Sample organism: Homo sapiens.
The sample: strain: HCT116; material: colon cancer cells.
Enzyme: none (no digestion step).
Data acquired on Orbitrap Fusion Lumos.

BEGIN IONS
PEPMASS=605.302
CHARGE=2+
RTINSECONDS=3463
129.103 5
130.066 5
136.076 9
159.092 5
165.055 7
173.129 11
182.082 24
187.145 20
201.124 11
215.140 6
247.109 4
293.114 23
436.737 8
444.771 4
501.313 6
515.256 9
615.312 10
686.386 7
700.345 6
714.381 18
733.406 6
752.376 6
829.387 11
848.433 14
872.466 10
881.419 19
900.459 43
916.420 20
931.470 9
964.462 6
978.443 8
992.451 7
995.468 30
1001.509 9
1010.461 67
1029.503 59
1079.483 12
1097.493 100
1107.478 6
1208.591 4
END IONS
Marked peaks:
- 733.406: y6
- 848.433: y7
- 995.468: y8
- 215.140: b2
- 964.462: b8
- 931.470: y8-CH4SO
- 978.443: y8-NH3
- 700.345: b6-CH4SO
- 187.145: a2
Top candidate: TLM(ox)DMRLSQV 90%
Formula: C49H88N14O17S2
Theoretical neutral mass: 1208.5893 Da
Explained intensity: 16%
Bond coverage: 4 of 9
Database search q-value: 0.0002
Protein match: Pre-mRNA-processing factor 6 (PRPF6, O94906)
Location: 249-258
Precursor neutral mass: 1208.589 Da
Order taken from the database: T1-L2, M5-S8, Q9-V10
Apparently also in the isolation window: LSEERVWEY [z=2] - y1 182.082, b2 201.124, b5 615.312, b6 714.381, y5 752.376, y6 881.419, b7 900.459, y7 1010.461, b8 1029.503, y8 1097.493